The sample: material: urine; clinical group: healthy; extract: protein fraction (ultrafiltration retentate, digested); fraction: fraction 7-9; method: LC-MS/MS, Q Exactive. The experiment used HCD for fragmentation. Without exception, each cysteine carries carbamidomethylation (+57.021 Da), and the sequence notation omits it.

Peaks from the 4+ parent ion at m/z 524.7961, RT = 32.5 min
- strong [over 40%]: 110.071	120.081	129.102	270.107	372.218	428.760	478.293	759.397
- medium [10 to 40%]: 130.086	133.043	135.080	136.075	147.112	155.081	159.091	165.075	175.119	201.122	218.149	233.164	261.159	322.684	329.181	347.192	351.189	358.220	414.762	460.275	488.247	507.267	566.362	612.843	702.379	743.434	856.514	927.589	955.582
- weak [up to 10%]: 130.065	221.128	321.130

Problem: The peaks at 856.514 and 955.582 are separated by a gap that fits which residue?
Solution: Delta = 99.068; match: valine (V) (residue mass 99.068).

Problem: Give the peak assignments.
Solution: 110.071 (immonium H), 129.102 (y1-H2O), 130.086 (y1-NH3), 147.112 (y1), 155.081 (internal PG), 201.122 (y2-NH3), 218.149 (y2), 270.107 (internal PGD), 322.684 (b6++), 329.181 (y3-H2O), 347.192 (y3), 351.189 (b3), 372.218 (b7++), 428.760 (b8++), 460.275 (y4), 478.293 (b9++), 612.843 (b12++), 702.379 (y6), 743.434 (b7), 759.397 (y7), 856.514 (b8), 927.589 (a9), 955.582 (b9)

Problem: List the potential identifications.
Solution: GRHPPVVLVPGDLGNQLEAK
Confidence in the match: very high, 99%